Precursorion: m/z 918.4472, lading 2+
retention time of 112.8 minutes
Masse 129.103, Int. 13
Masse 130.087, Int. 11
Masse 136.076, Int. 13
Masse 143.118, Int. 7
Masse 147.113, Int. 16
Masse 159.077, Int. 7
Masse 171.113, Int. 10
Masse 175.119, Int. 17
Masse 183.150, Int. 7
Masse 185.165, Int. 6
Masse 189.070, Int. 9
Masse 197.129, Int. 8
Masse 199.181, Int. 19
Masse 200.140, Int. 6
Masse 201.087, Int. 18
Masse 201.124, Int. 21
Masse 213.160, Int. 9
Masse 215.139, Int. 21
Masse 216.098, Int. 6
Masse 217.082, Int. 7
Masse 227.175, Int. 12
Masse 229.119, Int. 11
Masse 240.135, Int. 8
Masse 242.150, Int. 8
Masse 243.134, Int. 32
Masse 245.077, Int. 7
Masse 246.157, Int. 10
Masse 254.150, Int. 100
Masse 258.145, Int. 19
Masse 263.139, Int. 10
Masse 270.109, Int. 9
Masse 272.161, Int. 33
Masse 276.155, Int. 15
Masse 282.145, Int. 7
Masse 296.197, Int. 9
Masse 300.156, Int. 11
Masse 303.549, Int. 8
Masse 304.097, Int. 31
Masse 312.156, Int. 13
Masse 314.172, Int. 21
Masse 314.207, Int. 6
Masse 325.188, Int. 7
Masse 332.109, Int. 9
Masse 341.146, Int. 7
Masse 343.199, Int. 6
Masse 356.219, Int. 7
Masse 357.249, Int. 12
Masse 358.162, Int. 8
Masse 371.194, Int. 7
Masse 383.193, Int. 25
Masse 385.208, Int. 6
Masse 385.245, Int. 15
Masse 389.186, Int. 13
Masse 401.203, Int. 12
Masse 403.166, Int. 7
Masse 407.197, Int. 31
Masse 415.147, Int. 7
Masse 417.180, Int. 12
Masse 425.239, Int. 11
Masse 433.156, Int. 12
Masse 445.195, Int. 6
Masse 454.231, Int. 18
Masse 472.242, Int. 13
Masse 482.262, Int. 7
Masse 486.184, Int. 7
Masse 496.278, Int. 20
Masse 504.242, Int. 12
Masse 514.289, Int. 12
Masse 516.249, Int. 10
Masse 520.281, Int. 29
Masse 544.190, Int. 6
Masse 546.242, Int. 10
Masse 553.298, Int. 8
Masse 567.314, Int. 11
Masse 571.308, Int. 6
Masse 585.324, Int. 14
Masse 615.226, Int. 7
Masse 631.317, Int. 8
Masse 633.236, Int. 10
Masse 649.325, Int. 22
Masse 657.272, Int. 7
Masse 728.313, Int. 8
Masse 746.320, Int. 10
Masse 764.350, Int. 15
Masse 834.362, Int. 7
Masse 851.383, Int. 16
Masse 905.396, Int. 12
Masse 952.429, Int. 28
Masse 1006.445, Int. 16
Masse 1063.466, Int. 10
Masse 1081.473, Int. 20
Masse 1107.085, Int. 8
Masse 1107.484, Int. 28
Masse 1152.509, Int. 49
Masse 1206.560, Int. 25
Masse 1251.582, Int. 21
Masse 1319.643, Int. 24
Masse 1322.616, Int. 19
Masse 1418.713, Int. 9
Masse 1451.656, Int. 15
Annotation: y(1) 147.11, y(2) 276.16, y(3) 407.20, y(4) 520.28, y(5) 649.33, y(6) 764.35, y(7) 851.38, y(8) 952.43, y(9) 1081.47, y(10) 1152.51, y(11) 1251.58, y(12) 1322.62, y(13) 1451.66, b(2) 159.08, b(3) 272.16, b(4) 385.25, b(5) 514.29, b(6) 585.32, y(1)-18 129.10, y(1)-17 130.09, y(2)-18 258.15, y(3)-18 389.19, y(5)-18 631.32, y(7)-17 834.36, y(9)-18 1063.47, b(3)-18 254.15, b(5)-18 496.28, b(6)-18 567.31, a(4) 357.25, internal AV-28 143.12, internal AV 171.11, internal LI-28 199.18, internal EA 201.09, internal SL 201.12, internal IE-28 215.14, internal DE-28 217.08, internal LI 227.18, internal AVA 242.15, internal IE 243.13, internal DE 245.08, internal EAV-18 282.15, internal SLI-18 296.20, internal EAV 300.16, internal IEA 314.17, internal SLI 314.21, internal SDE 332.11, internal LIE 356.22, internal DEL 358.16, internal EAVA 371.19, internal VAET 401.20, internal ETSD 433.16, internal SDEL 445.20
Plausible peptides: {"ASLIEAVAETSDELMEK": "very high"}
Modified residues: none | Formula: C77H130N18O31S | Precursor mass error: -3.9 ppm | Explained intensity: 62% | Backbone bonds with an ion: 15 of 16 | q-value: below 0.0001

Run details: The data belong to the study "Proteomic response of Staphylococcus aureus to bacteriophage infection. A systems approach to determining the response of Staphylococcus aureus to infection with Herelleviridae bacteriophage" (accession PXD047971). In terms of species, the sample is from Staphylococcus aureus. Cells were lysed with lysostaphin and deoxycholate, reduced with TCEP, alkylated with chloroacetamide, precipitated with chloroform-methanol, digested with trypsin and desalted on C18. Analysis was by nanoLC reversed-phase C18 on a Q Exactive HF-X with nano-ESI. Recorded for this sample: strain: SA191REV (sequence type 239); material: cells; medium: LB. The proteins were cleaved with trypsin.